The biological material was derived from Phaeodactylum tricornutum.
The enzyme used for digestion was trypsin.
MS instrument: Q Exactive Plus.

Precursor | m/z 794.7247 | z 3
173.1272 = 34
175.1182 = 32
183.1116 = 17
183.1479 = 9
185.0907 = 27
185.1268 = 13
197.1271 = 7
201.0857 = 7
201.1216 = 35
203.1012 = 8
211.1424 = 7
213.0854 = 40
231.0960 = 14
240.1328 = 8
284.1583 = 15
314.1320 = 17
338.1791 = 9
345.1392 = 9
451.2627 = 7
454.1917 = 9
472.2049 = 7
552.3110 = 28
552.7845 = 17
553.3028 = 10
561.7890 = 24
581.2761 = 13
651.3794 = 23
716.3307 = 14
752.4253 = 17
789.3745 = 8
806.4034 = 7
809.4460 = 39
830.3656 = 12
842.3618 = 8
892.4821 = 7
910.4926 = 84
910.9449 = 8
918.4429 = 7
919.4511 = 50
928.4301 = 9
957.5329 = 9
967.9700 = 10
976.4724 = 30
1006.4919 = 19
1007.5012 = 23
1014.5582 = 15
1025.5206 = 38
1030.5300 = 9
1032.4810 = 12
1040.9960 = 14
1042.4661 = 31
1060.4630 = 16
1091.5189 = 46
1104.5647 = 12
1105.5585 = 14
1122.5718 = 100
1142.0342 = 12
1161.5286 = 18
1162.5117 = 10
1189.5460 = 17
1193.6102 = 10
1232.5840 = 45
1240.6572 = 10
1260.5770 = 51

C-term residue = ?
R (arginine).

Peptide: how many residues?
Peptide length = 21 residues.

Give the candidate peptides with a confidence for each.
#1 VTTENPERDFAPDTGTVTLYR (0.99)

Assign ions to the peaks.
y10: 1122.5718
y8: 910.4926
b11: 1260.5770
y16++: 919.4511
y19++: 1091.5189
a11: 1232.5840
int PD: 213.0854
y7: 809.4460
y9: 1025.5206
b2: 201.1216
a2: 173.1272
y1: 175.1182
b9: 1042.4661
y17++: 976.4724
y4: 552.3110
int PD-CO: 185.0907
y10++: 561.7890
y9-H2O: 1007.5012
y5: 651.3794
b10: 1189.5460
y10-H2O++: 552.7845
b2-H2O: 183.1116
int PDT: 314.1320
y6: 752.4253
b3-H2O: 284.1583
y18++: 1040.9960
int PERDFA: 716.3307
int TE: 231.0960
y10-H2O M+1: 1105.5585
y18-NH3++: 1032.4810
y10-H2O: 1104.5647
y20++: 1142.0342
y11: 1193.6102
int TEN: 345.1392
y2: 338.1791
int TT: 203.1012
y16-NH3++: 910.9449
y14++: 806.4034
y8-H2O: 892.4821
y3: 451.2627

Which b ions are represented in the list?
b2, b9, b10 and b11.

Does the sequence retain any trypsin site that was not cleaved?
Missed cleavage count: 1; located after R8.

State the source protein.
pyruvate carboxylase (PYC2, B7GA98), residues 437 to 457.